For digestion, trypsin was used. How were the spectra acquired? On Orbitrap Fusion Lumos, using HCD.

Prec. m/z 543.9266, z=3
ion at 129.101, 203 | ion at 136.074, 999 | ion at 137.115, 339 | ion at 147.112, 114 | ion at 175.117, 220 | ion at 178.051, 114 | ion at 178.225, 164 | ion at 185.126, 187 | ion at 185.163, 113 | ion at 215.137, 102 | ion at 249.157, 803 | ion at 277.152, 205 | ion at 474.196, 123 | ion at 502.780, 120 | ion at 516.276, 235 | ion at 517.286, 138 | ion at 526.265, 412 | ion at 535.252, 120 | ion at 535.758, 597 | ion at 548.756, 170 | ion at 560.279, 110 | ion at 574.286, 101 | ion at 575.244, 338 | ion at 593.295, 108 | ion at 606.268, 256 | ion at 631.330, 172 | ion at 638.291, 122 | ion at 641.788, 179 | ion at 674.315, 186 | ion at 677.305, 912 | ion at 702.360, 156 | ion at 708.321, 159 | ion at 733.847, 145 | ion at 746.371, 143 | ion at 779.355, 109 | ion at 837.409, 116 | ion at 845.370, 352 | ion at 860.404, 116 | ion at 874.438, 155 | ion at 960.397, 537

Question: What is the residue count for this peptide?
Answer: The peptide has 14 residues.

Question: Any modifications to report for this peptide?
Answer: Yes, the peptide carries a heavy SILAC label on K6, carbamidomethylation on C12 and a heavy SILAC label on R14.

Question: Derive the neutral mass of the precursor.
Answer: By the relation M = (m/z − 1.00728) × 3, M is 1628.758 Da.

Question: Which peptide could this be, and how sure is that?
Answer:
#1 YLAADK[Label:13C(6)15N(2)]DGNVTC[Carbamidomethyl]ER[Label:13C(6)15N(4)] (99%)

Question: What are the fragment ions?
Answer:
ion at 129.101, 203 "?" | ion at 136.074, 999 "immonium Y" | ion at 137.115, 339 "?" | ion at 147.112, 114 "?" | ion at 175.117, 220 "?" | ion at 178.051, 114 "?" | ion at 178.225, 164 "?" | ion at 185.126, 187 "y1" | ion at 185.163, 113 "?" | ion at 215.137, 102 "?" | ion at 249.157, 803 "a2" | ion at 277.152, 205 "b2" | ion at 474.196, 123 "y3" | ion at 502.780, 120 "?" | ion at 516.276, 235 "?" | ion at 517.286, 138 "?" | ion at 526.265, 412 "?" | ion at 535.252, 120 "?" | ion at 535.758, 597 "?" | ion at 548.756, 170 "y9++" | ion at 560.279, 110 "?" | ion at 574.286, 101 "?" | ion at 575.244, 338 "y4" | ion at 593.295, 108 "?" | ion at 606.268, 256 "y10++" | ion at 631.330, 172 "?" | ion at 638.291, 122 "?" | ion at 641.788, 179 "y11++" | ion at 674.315, 186 "y5" | ion at 677.305, 912 "y12++" | ion at 702.360, 156 "?" | ion at 708.321, 159 "?" | ion at 733.847, 145 "y13++" | ion at 746.371, 143 "?" | ion at 779.355, 109 "?" | ion at 837.409, 116 "?" | ion at 845.370, 352 "y7" | ion at 860.404, 116 "?" | ion at 874.438, 155 "?" | ion at 960.397, 537 "y8"